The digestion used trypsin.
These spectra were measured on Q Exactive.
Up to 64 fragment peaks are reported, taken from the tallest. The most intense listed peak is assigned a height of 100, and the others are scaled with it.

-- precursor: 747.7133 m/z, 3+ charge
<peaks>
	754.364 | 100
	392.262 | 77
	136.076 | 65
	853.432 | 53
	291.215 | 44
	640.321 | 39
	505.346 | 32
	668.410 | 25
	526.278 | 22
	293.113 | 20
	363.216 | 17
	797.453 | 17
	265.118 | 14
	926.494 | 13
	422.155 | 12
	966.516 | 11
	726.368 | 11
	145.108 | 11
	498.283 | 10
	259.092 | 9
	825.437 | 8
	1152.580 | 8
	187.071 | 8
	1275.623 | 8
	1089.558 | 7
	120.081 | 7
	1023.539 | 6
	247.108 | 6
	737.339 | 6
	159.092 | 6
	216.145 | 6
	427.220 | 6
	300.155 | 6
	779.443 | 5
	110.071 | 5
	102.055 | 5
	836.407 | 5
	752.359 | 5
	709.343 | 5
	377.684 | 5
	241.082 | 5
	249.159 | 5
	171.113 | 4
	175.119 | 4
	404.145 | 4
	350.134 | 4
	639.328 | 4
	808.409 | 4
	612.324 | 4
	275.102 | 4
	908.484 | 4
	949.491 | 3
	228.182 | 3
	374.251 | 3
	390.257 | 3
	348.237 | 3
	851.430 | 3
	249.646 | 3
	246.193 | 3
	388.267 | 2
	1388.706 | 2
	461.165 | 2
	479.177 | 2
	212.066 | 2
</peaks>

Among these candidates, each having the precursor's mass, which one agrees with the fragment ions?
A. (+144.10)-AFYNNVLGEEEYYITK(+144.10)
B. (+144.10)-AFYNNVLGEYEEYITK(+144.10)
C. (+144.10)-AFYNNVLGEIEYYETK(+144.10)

B fits best. Looking at matched b and y ions, we get 16 for A, 18 for B and 14 for C.

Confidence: high, 99%
Peak annotations: b5 = 754.364 | y2 = 392.262 | Imm-Y = 136.076 | b6 = 853.432 | y1 = 291.215 | b4 = 640.321 | y3 = 505.346 | y4 = 668.410 | b3 = 526.278 | int. EY = 293.113 | b2 = 363.216 | y5 = 797.453 | int. EY-CO = 265.118 | y6 = 926.494 | int. EYE = 422.155 | b7 = 966.516 | a5 = 726.368 | whole tag = 145.108 | a3 = 498.283 | int. EE = 259.092 | a6 = 825.437 | b9 = 1152.580 | int. GE = 187.071 | y9 = 1275.623 | y7 = 1089.558 | Imm-F = 120.081 | b8 = 1023.539 | b5-NH3 = 737.339 | b1 = 216.145 | int. LGE = 300.155 | y5-H2O = 779.443 | Imm-E = 102.055 | b6-NH3 = 836.407 | int. EE-H2O = 241.082 | int. LG = 171.113 | int. EYE-H2O = 404.145 | int. GEY = 350.134 | a4 = 612.324 | int. EY-H2O = 275.102 | y6-H2O = 908.484 | b7-NH3 = 949.491 | y2-H2O = 374.251 | y10 = 1388.706 | int. GEYE = 479.177